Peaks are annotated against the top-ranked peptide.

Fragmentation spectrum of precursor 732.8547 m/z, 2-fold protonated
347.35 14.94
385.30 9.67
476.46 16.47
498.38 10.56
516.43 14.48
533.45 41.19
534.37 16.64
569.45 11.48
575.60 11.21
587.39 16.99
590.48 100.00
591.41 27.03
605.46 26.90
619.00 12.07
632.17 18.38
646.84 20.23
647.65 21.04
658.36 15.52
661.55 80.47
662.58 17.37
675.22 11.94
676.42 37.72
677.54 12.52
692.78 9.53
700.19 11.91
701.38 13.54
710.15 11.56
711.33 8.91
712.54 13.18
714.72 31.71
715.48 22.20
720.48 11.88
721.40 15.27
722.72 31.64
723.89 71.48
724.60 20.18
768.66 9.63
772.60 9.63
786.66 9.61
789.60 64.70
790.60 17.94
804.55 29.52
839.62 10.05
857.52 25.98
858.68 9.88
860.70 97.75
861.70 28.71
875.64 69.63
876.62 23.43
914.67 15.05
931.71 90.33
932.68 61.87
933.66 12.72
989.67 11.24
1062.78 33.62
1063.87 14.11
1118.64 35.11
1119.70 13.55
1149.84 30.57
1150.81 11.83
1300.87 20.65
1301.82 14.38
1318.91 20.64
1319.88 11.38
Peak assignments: y3 at 347.35, b4-H2O at 385.30, y4 at 476.46, b5-H2O or y5-NH3 at 516.43, y5 at 533.45, b5 at 534.37, y12^2 at 575.60, b6-H2O at 587.39, y6 at 590.48, y6 13C at 591.41, b6 at 605.46, y13^2 at 632.17, y7 at 661.55, y7 13C at 662.58, b7 at 676.42, b7 13C at 677.54, p-H2O^2 at 723.89, y8-NH3 at 772.60, y8 at 789.60, y8 13C at 790.60, b8 at 804.55, b9-H2O at 857.52, b9-H2O 13C at 858.68, y9 at 860.70, y9 13C at 861.70, b9 at 875.64, b9 13C at 876.62, y10-NH3 or b10-H2O at 914.67, y10 at 931.71, b11 at 989.67, y11 at 1062.78, y11 13C at 1063.87, b12 at 1118.64, b12 13C at 1119.70, y12 at 1149.84, y12 13C at 1150.81, b14-H2O at 1300.87, b14-H2O 13C at 1301.82, b14 at 1318.91, b14 13C at 1319.88
Possible identities: {"DSLSMAAQAGGETVK": "99%"}
Modifications: none
Calculated monoisotopic mass: 1463.6926 Da
Mass error: +1.5 ppm
Share of listed intensity explained: 75%
Bonds covered: 12 of 14

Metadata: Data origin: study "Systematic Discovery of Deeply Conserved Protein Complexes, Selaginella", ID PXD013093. The sample was prepared from Selaginella moellendorffii. Sample details: run type: fraction series; material: green tissue; extract: native protein extract, size exclusion chromatography; fraction: SEC fraction 20. Enzymatic digestion was performed using trypsin. Tandem mass spectra were obtained on Orbitrap Fusion Lumos. Fragment m/z values are accurate only to about 0.5.